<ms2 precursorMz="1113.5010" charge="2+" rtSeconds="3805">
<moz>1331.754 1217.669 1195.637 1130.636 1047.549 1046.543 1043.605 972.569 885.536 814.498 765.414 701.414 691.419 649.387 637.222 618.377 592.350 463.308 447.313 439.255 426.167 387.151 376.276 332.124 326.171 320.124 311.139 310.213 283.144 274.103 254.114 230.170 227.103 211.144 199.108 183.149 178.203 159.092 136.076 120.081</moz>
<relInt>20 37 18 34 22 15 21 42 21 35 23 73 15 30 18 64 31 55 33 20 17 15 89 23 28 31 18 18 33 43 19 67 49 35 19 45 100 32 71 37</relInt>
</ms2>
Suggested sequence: [+42.0106]-ASADWGYGSENGPDQWSK[+229.1629], 0.90
Mods: acetylation on the N-terminus and a TMT 6/10/11-plex tag on K18
Backbone bonds with an ion: 5 of 17
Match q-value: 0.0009
Source protein: Carbonic anhydrase 1 (Ca1, P13634)
Position in protein: 2-19
Observed mass: 2224.987 Da
Residues the ladder does not order: A1-D4, W5-N11, G12-Q15
Peak assignments:
- y1, 376.28
- Imm-Y, 136.08
- cleaved tag, 230.17
- y2, 463.31
- internal SAD, 274.10
- Imm-W, 159.09
- y3, 649.39
- b3-H2O, 254.11
- y7, 1046.54
- b4, 387.15

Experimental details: Biological source: Mus musculus. Conditions of this sample: run type: fraction series; material: liver; genotype: Hlcs floxed; time: 24 h fasted; tmt mix: eGFP-injected control and iCre-injected Hlcs liver knockout; fraction: 21. The enzyme used for digestion was trypsin. Peptides were fragmented with HCD and the spectra were recorded on Orbitrap Fusion Lumos.